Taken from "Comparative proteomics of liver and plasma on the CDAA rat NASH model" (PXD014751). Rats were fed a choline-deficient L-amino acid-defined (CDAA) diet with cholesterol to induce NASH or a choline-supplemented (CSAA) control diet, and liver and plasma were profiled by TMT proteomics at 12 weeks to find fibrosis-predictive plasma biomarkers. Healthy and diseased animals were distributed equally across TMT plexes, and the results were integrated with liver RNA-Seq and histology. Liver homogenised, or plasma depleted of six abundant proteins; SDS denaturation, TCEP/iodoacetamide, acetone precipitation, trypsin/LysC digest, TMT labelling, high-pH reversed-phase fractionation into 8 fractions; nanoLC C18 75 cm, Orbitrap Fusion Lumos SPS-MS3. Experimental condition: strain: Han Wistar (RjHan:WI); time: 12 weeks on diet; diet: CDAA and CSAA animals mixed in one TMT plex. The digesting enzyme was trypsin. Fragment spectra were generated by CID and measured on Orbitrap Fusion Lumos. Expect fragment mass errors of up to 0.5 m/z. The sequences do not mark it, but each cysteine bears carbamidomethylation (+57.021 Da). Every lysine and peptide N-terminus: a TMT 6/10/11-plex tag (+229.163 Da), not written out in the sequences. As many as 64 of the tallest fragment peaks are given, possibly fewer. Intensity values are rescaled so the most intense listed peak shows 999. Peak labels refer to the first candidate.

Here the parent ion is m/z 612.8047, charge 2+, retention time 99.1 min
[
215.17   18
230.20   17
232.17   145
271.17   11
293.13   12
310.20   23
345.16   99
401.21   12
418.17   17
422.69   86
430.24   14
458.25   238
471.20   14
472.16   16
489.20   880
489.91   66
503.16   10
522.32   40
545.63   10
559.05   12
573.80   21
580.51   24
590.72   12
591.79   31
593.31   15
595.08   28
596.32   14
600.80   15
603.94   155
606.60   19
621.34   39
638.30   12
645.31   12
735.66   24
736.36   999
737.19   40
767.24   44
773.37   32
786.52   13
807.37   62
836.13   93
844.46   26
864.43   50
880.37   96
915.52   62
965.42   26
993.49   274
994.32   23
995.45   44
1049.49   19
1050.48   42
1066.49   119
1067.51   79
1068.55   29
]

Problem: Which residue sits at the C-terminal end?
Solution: Arginine, R.

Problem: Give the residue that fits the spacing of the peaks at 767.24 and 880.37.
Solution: Gap of 113.13 observed, consistent with residue mass 113.08 for leucine or isoleucine (L/I).

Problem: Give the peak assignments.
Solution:
- 736.36: b4
- 489.20: y5
- 993.49: b7
- 458.25: b2
- 603.94: parent-18^2
- 232.17: y2
- 345.16: b1
- 880.37: y8
- 807.37: b5
- 864.43: b6
- 767.24: y7
- 1050.48: b8
- 737.19: b4 isotope
- 621.34: b3
- 965.42: a7
- 994.32: b7 isotope

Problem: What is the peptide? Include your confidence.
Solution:
1. DLYDAGEGR	secure, 99%

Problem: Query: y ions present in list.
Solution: y2, y5, y7 and y8.

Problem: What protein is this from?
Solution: Annexin (Anxa13, D3ZHD1), residues 180 to 188.

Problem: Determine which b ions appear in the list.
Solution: b1, b2, b3, b4, b5, b6, b7 and b8.